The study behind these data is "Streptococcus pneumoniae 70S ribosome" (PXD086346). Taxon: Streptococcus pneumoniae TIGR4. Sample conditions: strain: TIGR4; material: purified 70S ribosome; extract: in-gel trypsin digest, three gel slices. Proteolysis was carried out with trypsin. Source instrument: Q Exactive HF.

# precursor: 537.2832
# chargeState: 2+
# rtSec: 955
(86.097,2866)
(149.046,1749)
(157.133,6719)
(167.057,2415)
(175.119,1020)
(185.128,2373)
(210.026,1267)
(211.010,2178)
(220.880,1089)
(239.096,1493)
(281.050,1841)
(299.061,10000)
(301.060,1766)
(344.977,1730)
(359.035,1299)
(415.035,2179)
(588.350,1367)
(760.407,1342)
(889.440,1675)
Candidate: AIEGDGKVER (high)
Calculated monoisotopic mass: 1072.5513 Da
Precursor error: +0.5 ppm
Explained intensity: 37%
Bonds covered: 4 of 9
From protein: NADH oxidase (nox, A0A0H2UQZ4)
Residues whose order the peaks leave open: A1-I2, G4-D5, G6-E9
Peak identities: 86.097 [L/I immonium], 157.133 [a2+], 175.119 [y1+], 185.128 [b2+], 588.350 [y5+], 760.407 [y7+], 889.440 [y8+]